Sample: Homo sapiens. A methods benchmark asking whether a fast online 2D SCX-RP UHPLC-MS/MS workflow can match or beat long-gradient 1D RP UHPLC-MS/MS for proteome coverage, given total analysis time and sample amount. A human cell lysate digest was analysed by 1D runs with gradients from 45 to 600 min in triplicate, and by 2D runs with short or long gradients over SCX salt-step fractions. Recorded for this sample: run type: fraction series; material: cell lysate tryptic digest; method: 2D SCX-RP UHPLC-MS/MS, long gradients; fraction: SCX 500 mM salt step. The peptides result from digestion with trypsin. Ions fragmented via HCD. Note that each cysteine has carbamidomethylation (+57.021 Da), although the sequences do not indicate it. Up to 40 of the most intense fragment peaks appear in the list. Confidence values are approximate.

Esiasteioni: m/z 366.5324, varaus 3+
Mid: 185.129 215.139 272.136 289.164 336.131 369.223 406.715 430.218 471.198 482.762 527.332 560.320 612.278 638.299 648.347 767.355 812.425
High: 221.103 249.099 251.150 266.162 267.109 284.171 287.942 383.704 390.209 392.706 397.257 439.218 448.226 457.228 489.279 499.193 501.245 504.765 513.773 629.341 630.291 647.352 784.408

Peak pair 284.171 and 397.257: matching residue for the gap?
The separation is 113.086, consistent with leucine or isoleucine (L/I) at residue mass 113.084.

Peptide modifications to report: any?
Yes, report deamidation on Q3.

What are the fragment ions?
284.171 -> y2 +HK; 397.257 -> y3 +L; 560.320 -> y4 +Y; 647.352 -> y5 +S; 784.408 -> y6 +H; 392.706 -> y6(2+); 457.228 -> y7(2+) +Q[Deamidated]; 513.773 -> y8(2+) +L; 185.129 -> b2 +AL; 266.162 -> y2-18; 629.341 -> y5-18; 383.704 -> y6-18(2+); 448.226 -> y7-18(2+); 504.765 -> y8-18(2+); 251.150 -> int. LH; 267.109 -> int. Q[Deamidated]H; 501.245 -> int. HSYL

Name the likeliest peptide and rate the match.
ALQ[Deamidated]HSYLHK 99%

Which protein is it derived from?
Cyclin-dependent kinase 4 (CDK4, P11802), residues 289 to 297.

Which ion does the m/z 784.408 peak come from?
Identity of m/z 784.408: y6 - the last 6 residues (HSYLHK), charge 1+.